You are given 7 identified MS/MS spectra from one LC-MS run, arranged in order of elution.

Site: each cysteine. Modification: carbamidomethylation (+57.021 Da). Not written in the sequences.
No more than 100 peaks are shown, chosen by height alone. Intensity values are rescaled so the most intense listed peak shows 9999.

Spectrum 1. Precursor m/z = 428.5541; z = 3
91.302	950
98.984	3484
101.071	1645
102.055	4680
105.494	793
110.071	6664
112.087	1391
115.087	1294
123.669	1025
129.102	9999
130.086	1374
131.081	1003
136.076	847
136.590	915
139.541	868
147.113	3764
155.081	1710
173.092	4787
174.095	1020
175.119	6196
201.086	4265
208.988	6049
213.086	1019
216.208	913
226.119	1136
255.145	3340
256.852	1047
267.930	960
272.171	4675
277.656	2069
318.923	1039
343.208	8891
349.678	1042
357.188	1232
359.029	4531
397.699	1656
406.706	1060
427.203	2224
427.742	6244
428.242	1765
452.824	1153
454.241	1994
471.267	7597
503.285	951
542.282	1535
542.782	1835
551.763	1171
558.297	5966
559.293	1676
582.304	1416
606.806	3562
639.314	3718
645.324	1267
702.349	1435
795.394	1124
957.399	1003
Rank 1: AERPQGSSQAPR, 0.99
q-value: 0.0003; Neutral mass: 1282.640 Da
Peak annotations:
  101.07 immonium Q
  102.06 immonium E
  112.09 immonium R-NH3
  136.59 y2^2
  173.09 a2
  174.10 a2 iso1
  175.12 y1
  201.09 b2
  226.12 int. PQ
  255.15 y2-NH3
  272.17 y2
  343.21 y3
  357.19 b3
  406.71 y8-H2O^2
  454.24 b4
  471.27 y4
  542.28 y10^2
  542.78 y10^2 iso1
  558.30 y5
  582.30 b5
  606.81 y11^2
  639.31 b6
  645.32 y6
  702.35 y7

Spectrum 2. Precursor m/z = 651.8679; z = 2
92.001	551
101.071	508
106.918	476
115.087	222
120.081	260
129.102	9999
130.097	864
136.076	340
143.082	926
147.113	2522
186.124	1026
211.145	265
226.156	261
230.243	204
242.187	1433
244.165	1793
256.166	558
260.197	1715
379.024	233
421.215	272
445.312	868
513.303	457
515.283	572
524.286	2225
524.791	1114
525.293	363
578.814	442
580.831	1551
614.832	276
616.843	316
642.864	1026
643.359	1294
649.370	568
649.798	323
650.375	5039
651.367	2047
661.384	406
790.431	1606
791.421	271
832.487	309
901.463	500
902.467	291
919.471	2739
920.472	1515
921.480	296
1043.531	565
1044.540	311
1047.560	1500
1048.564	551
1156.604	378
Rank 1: AAIKEESEGKLK, 0.99
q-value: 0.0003; Neutral mass: 1301.721 Da
Peak annotations:
  115.09 a2
  129.10 y1-H2O
  143.08 b2
  147.11 y1
  186.12 int. GK
  242.19 y2-H2O
  256.17 b3
  260.20 y2
  445.31 y4
  513.30 b5
  515.28 y9-H2O^2
  524.29 y9^2
  524.79 y9^2 iso1
  525.29 y9^2 iso2
  578.81 b11^2
  580.83 y10^2
  642.86 precursor-H2O^2
  643.36 precursor-NH3^2
  661.38 y6
  790.43 y7
  901.46 y8-H2O
  902.47 y8-H2O iso1
  919.47 y8
  920.47 y8 iso1
  921.48 y8 iso2
  1043.53 b10
  1044.54 b10 iso1
  1047.56 y9
  1048.56 y9 iso1
  1156.60 b11

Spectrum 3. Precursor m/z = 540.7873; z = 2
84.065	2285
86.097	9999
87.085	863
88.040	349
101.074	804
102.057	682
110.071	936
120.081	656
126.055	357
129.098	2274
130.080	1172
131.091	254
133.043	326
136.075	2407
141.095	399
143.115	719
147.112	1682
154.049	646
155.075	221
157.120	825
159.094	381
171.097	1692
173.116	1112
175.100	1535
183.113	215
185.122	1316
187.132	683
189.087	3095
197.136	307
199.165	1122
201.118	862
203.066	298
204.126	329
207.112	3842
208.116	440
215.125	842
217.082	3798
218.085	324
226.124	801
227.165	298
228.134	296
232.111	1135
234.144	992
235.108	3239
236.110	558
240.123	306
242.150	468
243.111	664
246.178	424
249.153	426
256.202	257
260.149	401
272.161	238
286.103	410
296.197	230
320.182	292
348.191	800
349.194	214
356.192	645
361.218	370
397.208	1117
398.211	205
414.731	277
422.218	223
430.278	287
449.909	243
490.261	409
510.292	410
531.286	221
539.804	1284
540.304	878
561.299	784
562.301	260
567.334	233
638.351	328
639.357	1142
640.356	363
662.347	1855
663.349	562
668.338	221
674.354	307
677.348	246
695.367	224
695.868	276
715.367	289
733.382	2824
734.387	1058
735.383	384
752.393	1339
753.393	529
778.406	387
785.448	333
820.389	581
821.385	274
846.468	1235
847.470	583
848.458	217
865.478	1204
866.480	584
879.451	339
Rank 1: AYIATAESVR, 0.99
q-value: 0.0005; Neutral mass: 1079.560 Da
Peak annotations:
  86.10 immonium L/I
  136.08 immonium Y
  207.11 a2
  208.12 a2 iso1
  235.11 b2
  236.11 b2 iso1
  348.19 b3
  349.19 b3 iso1
  361.22 y3
  414.73 y8-H2O^2
  490.26 y4
  561.30 y5
  562.30 y5 iso1
  662.35 y6
  663.35 y6 iso1
  715.37 y7-H2O
  733.38 y7
  734.39 y7 iso1
  846.47 y8
  847.47 y8 iso1

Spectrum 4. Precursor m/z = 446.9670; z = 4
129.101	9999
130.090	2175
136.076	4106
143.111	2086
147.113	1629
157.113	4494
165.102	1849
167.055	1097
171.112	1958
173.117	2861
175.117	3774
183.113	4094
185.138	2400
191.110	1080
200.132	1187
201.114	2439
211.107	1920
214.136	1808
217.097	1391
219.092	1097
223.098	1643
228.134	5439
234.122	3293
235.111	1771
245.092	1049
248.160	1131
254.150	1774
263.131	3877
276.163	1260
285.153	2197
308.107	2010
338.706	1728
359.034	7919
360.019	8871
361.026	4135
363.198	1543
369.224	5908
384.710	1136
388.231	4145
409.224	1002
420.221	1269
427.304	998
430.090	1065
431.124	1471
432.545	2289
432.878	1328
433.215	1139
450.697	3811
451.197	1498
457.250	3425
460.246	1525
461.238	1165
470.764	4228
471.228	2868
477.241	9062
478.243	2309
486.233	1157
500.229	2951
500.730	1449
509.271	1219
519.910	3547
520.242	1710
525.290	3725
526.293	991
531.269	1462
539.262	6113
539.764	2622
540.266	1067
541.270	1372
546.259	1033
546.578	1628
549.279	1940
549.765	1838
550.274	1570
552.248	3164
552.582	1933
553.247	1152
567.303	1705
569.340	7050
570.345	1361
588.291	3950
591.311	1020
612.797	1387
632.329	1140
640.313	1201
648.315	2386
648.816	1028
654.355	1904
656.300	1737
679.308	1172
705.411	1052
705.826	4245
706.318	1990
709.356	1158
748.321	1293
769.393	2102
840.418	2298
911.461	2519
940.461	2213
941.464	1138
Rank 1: LNFDAFHGDKDHGGVR, 0.99
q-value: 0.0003; Neutral mass: 1783.839 Da
Peak annotations:
  175.12 y1
  211.11 b2-NH3
  228.13 b2
  384.71 y7^2
  388.23 y4
  432.55 y12^3
  432.88 y12^3 iso1
  433.22 y12^3 iso2
  519.91 y14^3
  520.24 y14^3 iso1
  525.29 y5
  526.29 y5 iso1
  539.26 y10^2
  539.76 y10^2 iso1
  540.27 y10^2 iso2
  612.80 y11^2
  640.31 y6
  648.32 y12^2
  648.82 y12^2 iso1
  705.83 y13^2
  940.46 y9
  941.46 y9 iso1

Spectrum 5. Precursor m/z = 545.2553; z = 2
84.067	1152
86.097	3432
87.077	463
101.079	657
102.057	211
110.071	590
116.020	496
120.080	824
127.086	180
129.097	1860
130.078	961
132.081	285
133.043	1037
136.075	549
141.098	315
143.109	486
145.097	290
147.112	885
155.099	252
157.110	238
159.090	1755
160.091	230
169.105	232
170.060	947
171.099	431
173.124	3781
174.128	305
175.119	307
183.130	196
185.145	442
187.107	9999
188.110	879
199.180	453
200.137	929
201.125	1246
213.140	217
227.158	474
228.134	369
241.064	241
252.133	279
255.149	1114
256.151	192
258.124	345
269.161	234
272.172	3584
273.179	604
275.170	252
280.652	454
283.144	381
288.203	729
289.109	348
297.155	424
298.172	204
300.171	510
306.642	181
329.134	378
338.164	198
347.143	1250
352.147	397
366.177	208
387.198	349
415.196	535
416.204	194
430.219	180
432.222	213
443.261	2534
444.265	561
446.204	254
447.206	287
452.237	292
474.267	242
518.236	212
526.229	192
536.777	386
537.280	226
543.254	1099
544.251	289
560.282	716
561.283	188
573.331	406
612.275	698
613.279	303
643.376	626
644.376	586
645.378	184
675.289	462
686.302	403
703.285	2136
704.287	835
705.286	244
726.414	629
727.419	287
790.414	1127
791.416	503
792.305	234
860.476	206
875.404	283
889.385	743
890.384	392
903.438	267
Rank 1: SLPPGYQCPA, 0.90
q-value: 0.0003; Neutral mass: 1088.496 Da
Peak annotations:
  86.10 immonium L/I
  133.04 immonium C(cam)
  136.08 immonium Y
  187.11 y2
  188.11 y2 iso1
  201.13 b2
  252.13 int. PPG
  298.17 b3
  347.14 y3
  415.20 int. PPGY
  446.20 int. PGYQ
  543.25 int. PPGYQ
  703.29 int. PPGYQC
  704.29 int. PPGYQC iso1
  705.29 int. PPGYQC iso2
  889.39 y8
  890.38 y8 iso1

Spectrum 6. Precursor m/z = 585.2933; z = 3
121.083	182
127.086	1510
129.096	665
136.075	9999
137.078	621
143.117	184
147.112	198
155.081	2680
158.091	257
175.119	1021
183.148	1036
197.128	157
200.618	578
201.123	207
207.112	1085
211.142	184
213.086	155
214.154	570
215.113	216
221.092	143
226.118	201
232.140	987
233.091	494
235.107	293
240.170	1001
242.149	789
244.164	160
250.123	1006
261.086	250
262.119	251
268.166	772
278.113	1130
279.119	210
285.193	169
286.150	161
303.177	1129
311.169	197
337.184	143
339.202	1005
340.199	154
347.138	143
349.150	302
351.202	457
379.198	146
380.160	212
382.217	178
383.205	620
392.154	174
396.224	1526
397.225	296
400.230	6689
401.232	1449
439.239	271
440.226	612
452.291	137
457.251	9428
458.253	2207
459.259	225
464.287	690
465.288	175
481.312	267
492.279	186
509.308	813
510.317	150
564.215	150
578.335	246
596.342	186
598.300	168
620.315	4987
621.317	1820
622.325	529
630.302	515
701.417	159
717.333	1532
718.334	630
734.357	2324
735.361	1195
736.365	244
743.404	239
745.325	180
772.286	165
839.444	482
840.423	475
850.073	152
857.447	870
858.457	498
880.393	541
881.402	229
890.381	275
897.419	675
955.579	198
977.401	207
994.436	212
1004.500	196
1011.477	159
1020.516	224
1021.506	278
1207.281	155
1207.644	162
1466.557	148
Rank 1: GPIQISFNYNYGPAGR, 0.99
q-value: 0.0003; Neutral mass: 1752.858 Da
Peak annotations:
  127.09 a2
  136.08 immonium Y
  137.08 immonium Y iso1
  155.08 b2
  158.09 y1-NH3
  175.12 y1
  183.15 int. PI-CO
  200.62 y4^2
  201.12 int. IS
  207.11 int. SF-CO
  211.14 int. PI
  214.15 int. IQ-CO
  215.11 y2-NH3
  221.09 int. YG
  226.12 int. GPA
  232.14 y2
  235.11 int. SF
  240.17 a3
  242.15 int. IQ
  262.12 int. FN
  268.17 b3
  278.11 int. NY
  279.12 int. NY iso1
  286.15 y3-NH3
  303.18 y3
  339.20 int. PIQ
  349.15 int. SFN
  379.20 b4-NH3
  382.22 y4-H2O
  383.21 y4-NH3
  392.15 int. NYN
  396.22 b4
  397.23 b4 iso1
  400.23 y4
  401.23 y4 iso1
  440.23 y5-NH3
  457.25 y5
  458.25 y5 iso1
  459.26 y5 iso2
  481.31 a5
  492.28 b5-NH3
  509.31 b5
  578.34 b6-H2O
  596.34 b6
  620.32 y6
  621.32 y6 iso1
  622.33 y6 iso2
  717.33 y7-NH3
  718.33 y7-NH3 iso1
  734.36 y7
  735.36 y7 iso1
  736.37 y7 iso2
  743.40 b7
  839.44 b8-H2O
  840.42 b8-NH3
  857.45 b8
  858.46 b8 iso1
  880.39 y8-NH3
  881.40 y8-NH3 iso1
  897.42 y8
  994.44 y9-NH3
  1020.52 b9

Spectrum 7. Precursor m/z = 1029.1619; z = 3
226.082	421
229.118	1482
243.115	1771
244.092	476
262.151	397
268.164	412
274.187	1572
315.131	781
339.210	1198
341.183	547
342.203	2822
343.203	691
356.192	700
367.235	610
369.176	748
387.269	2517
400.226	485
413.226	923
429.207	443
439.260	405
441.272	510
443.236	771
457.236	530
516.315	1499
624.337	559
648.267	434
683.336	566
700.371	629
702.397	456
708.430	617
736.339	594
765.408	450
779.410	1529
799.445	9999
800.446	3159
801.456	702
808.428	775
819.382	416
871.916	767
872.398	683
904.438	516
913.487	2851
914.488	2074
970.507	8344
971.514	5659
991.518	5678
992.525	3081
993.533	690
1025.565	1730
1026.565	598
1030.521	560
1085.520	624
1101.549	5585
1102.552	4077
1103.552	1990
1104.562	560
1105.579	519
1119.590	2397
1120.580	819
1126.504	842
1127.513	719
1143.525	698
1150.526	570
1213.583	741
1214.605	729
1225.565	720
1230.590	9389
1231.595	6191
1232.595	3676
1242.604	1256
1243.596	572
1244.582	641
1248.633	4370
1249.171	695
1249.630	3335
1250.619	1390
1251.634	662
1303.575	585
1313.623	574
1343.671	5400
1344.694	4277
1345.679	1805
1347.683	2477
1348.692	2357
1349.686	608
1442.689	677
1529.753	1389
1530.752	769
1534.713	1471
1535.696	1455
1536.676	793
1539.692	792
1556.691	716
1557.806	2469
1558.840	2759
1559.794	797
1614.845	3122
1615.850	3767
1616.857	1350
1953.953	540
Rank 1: QNITKDGQEEVAENWLEMGNPWEIVR, 0.99
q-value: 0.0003; Neutral mass: 3084.464 Da
Peak annotations:
  226.08 b2-NH3
  229.12 int. EV
  244.09 int. EN
  274.19 y2
  315.13 int. GQE
  342.20 int. EIV
  343.20 int. EIV iso1
  356.19 b3
  387.27 y3
  400.23 y6^2
  429.21 int. KDGQ
  457.24 b4
  516.32 y4
  683.34 b6-NH3
  700.37 b6
  702.40 y5
  799.45 y6
  800.45 y6 iso1
  801.46 y6 iso2
  871.92 b15^2
  913.49 y7
  914.49 y7 iso1
  970.51 y8
  971.51 y8 iso1
  1101.55 y9
  1102.55 y9 iso1
  1103.55 y9 iso2
  1104.56 y9 iso3
  1126.50 b10-NH3
  1127.51 b10-NH3 iso1
  1143.53 b10
  1213.58 y10-NH3
  1214.61 a11
  1225.57 b11-NH3
  1230.59 y10
  1231.60 y10 iso1
  1232.60 y10 iso2
  1242.60 b11
  1313.62 b12
  1343.67 y11
  1442.69 b13
  1529.75 y12
  1530.75 y12 iso1
  1539.69 b14-NH3
  1556.69 b14

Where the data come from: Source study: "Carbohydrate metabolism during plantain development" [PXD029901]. organism=Musa AAB Group. The peptides result from digestion with trypsin. Instrument for these spectra: Q Exactive.